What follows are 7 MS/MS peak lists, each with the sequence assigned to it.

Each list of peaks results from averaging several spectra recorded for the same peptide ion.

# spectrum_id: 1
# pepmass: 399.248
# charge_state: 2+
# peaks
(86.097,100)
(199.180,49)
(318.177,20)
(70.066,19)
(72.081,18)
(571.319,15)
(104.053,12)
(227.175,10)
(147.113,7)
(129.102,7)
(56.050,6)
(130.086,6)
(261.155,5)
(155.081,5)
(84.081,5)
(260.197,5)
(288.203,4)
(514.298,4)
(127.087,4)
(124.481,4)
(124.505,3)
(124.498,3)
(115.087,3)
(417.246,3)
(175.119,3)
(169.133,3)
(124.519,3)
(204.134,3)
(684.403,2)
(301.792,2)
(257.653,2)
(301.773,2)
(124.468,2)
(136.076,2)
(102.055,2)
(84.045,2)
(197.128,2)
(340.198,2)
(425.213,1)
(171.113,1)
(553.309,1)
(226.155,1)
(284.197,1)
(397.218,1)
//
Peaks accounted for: 147.113 -> y1 +K, 204.134 -> y2 +G, 261.155 -> y3 +G, 318.177 -> y4 +G, 417.246 -> y5 +V, 514.298 -> y6 +P, 257.653 -> y6++, 571.319 -> y7 +G, 684.403 -> y8 +L, 227.175 -> b2 +LL, 284.197 -> b3 +G, 129.102 -> y1-H2O, 130.086 -> y1-NH3, 199.180 -> a2, 127.087 -> internal GP-CO, 155.081 -> internal GP, 169.133 -> internal PV-CO, 171.113 -> internal LG, 197.128 -> internal PV, 70.066 -> imm(P), 72.081 -> imm(V), 84.081 -> imm(K-NH3), 86.097 -> imm(L/I)
Putative peptide: LLGPVGGGK
Chance of being right: 99%
Chemical formula: C36H64N10O10

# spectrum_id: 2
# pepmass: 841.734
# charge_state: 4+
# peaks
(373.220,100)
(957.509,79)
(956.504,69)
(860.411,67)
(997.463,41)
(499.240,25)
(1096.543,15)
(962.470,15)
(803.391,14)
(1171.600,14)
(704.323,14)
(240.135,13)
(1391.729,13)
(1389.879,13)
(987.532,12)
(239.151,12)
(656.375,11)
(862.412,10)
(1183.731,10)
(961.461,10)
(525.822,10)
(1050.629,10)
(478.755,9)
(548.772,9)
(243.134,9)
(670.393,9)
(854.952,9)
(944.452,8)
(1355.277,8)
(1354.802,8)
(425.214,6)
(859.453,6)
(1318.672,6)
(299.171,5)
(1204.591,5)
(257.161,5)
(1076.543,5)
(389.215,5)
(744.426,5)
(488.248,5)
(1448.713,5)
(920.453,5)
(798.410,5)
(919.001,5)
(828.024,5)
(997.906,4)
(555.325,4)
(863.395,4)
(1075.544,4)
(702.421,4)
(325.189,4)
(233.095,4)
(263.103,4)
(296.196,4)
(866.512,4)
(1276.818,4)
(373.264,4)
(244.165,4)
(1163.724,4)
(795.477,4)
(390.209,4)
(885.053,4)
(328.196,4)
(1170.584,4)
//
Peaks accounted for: 373.220 -> y3 +PTR, 488.248 -> y4 +D, 704.323 -> y6 +SE, 803.391 -> y7 +V, 860.411 -> y8 +G, 997.463 -> y9 +H, 499.240 -> y9++, 1096.543 -> y10 +V, 548.772 -> y10++, 1391.729 -> y13 +PVV, 798.410 -> y15++ +GF, 854.952 -> y16++ +L, 919.001 -> y17++ +K, 987.532 -> y18++ +H, 257.161 -> b2 +KQ, 328.196 -> b3 +A, 885.053 -> b16++, 997.906 -> b28+++, 239.151 -> b2-H2O, 240.135 -> b2-NH3, 425.214 -> b4-H2O, 296.196 -> internal PVV
Putative peptide: KQAN(+0.98)LTPLLAILLHKLGFPVVVHGVSEDPTR
Chance of being right: 99%
Chemical formula: C155H255N41O42

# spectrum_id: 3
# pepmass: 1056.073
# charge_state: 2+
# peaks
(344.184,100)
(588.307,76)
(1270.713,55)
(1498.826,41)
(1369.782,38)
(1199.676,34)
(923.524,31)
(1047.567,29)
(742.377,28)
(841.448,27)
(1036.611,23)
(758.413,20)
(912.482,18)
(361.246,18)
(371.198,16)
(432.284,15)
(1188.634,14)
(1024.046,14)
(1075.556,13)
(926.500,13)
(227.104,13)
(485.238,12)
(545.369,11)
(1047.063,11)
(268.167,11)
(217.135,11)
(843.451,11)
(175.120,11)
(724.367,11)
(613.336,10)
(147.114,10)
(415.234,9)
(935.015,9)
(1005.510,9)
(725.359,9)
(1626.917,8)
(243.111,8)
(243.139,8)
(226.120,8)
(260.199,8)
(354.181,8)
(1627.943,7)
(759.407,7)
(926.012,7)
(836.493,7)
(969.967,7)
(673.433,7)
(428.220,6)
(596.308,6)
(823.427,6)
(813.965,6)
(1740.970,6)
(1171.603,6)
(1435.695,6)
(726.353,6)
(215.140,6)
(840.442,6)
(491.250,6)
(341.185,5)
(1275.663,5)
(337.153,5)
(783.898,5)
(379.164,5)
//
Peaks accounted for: 147.114 -> y1 +K, 260.199 -> y2 +I, 361.246 -> y3 +T, 432.284 -> y4 +A, 545.369 -> y5 +L, 673.433 -> y6 +Q, 836.493 -> y7 +Y, 923.524 -> y8 +S, 1036.611 -> y9 +L, 1199.676 -> y10 +Y, 1270.713 -> y11 +A, 1369.782 -> y12 +V, 1498.826 -> y13 +E, 1626.917 -> y14 +K, 813.965 -> y14++, 1740.970 -> y15 +N, 935.015 -> y16++ +Q, 243.139 -> b2 +LE, 371.198 -> b3 +Q, 485.238 -> b4 +N, 613.336 -> b5 +K, 742.377 -> b6 +E, 841.448 -> b7 +V, 912.482 -> b8 +A, 1075.556 -> b9 +Y, 1188.634 -> b10 +L, 1275.663 -> b11 +S, 783.898 -> b13++ +YQ, 840.442 -> b14++ +L, 926.012 -> y16-H2O++, 596.308 -> b5-NH3, 724.367 -> b6-H2O, 725.359 -> b6-NH3, 1171.603 -> b10-NH3, 215.140 -> a2, 1047.567 -> p-NH3++, 243.111 -> internal QN, 379.164 -> internal SYQ, 726.353 -> b6-NH3 iso1, 926.500 -> y16-H2O++ iso1, 1627.943 -> y14 iso1
Putative peptide: LEQNKEVAYLSYQLATIK
Chance of being right: 99%
Chemical formula: C96H155N23O30

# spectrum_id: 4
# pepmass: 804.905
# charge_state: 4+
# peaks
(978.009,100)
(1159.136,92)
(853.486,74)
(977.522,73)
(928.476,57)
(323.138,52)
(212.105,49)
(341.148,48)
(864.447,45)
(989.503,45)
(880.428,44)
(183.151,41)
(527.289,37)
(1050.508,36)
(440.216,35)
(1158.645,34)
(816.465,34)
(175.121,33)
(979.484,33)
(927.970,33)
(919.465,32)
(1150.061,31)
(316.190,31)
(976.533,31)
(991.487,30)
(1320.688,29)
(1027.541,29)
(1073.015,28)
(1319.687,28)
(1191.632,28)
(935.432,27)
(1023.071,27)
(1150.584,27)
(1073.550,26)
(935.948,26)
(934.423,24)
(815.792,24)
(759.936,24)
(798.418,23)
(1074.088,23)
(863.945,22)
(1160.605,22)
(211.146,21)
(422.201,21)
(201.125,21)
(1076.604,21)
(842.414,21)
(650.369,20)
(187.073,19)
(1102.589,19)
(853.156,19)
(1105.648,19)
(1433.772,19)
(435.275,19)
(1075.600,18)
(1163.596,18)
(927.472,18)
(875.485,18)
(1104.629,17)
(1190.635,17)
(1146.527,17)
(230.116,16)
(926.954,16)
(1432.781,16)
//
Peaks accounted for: 175.121 -> y1 +R, 435.275 -> y3 +FI, 842.414 -> y6 +YED, 979.484 -> y7 +H, 1050.508 -> y8 +A, 1163.596 -> y9 +L, 880.428 -> y15++, 989.503 -> b9, 1102.589 -> b10 +L, 935.948 -> y16-NH3++
Putative peptide: KSLTEMADLLNLQSAAETHLAHYEDFIR
Chance of being right: 90%
Chemical formula: C141H222N38O46S

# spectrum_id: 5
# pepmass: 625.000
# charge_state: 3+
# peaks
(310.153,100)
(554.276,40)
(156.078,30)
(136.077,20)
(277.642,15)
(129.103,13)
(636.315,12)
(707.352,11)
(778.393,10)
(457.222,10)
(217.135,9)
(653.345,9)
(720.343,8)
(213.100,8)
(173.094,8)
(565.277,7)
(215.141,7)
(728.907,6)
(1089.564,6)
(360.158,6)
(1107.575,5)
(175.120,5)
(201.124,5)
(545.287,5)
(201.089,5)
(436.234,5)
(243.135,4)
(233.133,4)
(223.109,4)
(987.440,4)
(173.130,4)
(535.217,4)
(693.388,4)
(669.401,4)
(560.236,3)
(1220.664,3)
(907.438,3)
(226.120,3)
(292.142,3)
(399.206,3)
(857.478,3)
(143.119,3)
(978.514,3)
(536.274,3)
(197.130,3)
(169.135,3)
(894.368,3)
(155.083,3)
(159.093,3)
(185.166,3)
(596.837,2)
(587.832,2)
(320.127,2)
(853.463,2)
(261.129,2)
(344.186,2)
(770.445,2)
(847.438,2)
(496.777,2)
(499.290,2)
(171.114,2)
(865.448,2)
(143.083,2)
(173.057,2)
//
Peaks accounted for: 156.078 -> y1 +H, 213.100 -> y2 +G, 310.153 -> y3 +P, 457.222 -> y4 +F, 554.276 -> y5 +P, 277.642 -> y5++, 653.345 -> y6 +V, 853.463 -> y8 +SL, 243.135 -> b2 +LE, 499.290 -> b4 +KQ, 669.401 -> b6 +GI, 770.445 -> b7 +T, 857.478 -> b8 +S, 1107.575 -> b10 +YS, 1220.664 -> b11 +L, 292.142 -> y3-H2O, 1089.564 -> b10-H2O, 545.287 -> b10-H2O++, 215.141 -> a2, 143.119 -> internal GI-CO, 155.083 -> internal PG, 169.135 -> internal VP-CO, 171.114 -> internal GI, 173.130 -> internal SL-CO, 197.130 -> internal VP, 201.124 -> internal SL, 399.206 -> internal PFPG, 136.077 -> imm(Y)
Putative peptide: LEKQGITSYSLVPFPGH
Chance of being right: 99%
Chemical formula: C87H133N21O25

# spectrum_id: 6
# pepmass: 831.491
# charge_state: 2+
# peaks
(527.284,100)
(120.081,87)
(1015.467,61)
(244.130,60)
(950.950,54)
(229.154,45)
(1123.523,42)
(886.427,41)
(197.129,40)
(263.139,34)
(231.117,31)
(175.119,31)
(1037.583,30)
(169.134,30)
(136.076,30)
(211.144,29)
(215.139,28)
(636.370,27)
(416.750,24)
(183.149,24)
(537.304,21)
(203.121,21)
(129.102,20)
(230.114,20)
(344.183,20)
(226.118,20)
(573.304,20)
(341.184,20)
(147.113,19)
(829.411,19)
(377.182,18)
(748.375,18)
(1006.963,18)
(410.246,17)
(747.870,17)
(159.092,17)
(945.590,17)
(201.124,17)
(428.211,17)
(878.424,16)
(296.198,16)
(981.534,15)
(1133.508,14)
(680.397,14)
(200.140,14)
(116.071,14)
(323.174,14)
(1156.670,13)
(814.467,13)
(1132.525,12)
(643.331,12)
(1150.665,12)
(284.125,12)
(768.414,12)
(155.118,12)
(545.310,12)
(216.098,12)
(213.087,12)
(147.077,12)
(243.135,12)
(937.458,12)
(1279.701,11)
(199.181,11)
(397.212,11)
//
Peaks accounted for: 175.119 -> y1 +R, 1037.583 -> y9, 1150.665 -> y10 +L, 1279.701 -> y11 +E, 1156.670 -> b10, 199.181 -> a2, 120.081 -> imm(F)
Putative peptide: LIRELPFSSLIFAR
Chance of being right: 90%
Chemical formula: C79H128N20O19

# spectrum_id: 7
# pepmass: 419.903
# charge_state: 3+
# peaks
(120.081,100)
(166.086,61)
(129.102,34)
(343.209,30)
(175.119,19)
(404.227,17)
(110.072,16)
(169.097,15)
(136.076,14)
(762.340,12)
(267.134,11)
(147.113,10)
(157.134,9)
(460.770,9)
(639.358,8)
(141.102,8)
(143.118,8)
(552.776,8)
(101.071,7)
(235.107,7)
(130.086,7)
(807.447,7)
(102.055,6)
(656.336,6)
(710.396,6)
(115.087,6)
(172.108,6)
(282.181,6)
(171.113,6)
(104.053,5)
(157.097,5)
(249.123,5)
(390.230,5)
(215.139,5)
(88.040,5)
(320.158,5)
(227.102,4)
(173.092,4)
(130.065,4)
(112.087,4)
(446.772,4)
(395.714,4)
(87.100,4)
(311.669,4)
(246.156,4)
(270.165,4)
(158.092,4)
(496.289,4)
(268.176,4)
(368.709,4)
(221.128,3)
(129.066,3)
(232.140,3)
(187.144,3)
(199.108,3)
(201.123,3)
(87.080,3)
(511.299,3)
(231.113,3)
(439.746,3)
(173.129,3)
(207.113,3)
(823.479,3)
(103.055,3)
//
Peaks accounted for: 166.086 -> y1 +F, 267.134 -> y2 +T, 511.299 -> b4, 639.358 -> b5 +Q, 368.709 -> b6++ +P, 807.447 -> b7 +A, 404.227 -> b7++, 460.770 -> b8++ +L, 496.289 -> b9++ +A, 249.123 -> y2-H2O, 320.158 -> y3-H2O, 268.176 -> b2-NH3, 311.669 -> b5-NH3++, 395.714 -> b7-NH3++, 141.102 -> internal PA-CO, 169.097 -> internal PA, 173.092 -> internal AT, 199.108 -> internal PE-CO, 227.102 -> internal PE, 282.181 -> internal PAL, 101.071 -> imm(Q), 102.055 -> imm(E), 112.087 -> imm(R-NH3), 120.081 -> imm(F)
Putative peptide: KRPEQPALATF
Chance of being right: 99%
Chemical formula: C57H92N16O16

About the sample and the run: The sample under study is from Escherichia coli. The technique used to fragment the peptides was HCD.